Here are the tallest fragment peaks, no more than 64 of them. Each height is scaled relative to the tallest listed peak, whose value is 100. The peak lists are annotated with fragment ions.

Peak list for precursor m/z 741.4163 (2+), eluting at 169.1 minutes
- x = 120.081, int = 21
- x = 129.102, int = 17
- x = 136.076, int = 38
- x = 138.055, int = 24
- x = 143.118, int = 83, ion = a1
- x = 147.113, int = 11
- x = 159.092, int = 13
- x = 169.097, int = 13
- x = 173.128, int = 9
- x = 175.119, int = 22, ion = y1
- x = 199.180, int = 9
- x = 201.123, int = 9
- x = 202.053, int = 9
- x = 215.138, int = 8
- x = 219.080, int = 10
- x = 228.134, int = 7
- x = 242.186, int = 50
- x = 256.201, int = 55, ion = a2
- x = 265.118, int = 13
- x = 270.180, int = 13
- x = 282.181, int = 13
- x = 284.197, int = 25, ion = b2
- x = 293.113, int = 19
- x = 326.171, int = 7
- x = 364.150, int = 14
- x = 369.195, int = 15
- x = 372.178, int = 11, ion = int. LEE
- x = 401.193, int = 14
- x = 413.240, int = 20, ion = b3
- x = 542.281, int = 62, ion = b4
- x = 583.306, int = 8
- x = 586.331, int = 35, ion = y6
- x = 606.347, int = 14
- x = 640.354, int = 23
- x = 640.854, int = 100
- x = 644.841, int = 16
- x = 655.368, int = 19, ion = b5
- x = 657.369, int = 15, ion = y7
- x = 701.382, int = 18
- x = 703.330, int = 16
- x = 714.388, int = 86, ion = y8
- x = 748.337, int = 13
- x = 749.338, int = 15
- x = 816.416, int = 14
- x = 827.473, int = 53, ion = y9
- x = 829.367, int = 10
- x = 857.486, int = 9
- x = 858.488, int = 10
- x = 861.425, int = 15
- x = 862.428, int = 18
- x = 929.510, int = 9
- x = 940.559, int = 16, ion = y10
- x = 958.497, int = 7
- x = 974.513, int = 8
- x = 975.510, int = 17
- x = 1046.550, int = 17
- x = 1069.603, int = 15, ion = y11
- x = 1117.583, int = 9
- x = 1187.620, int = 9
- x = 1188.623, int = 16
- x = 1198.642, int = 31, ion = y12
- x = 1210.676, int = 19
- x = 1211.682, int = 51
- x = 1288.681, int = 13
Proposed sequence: [Carbamidomethyl]-LLEEILGAPAGSVR
P(correct): 70%
Close rivals: anything else, probability 30%

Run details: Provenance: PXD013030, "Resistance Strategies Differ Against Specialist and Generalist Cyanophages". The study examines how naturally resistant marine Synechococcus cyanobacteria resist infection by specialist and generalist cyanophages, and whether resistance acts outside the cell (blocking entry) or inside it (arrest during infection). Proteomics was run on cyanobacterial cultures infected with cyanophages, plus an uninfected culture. Conditions of this sample: organism: Synechococcus; treatment: cyanophage infection. Enzymatic digestion was performed using trypsin. Recorded with HCD fragmentation (instrument: Q Exactive).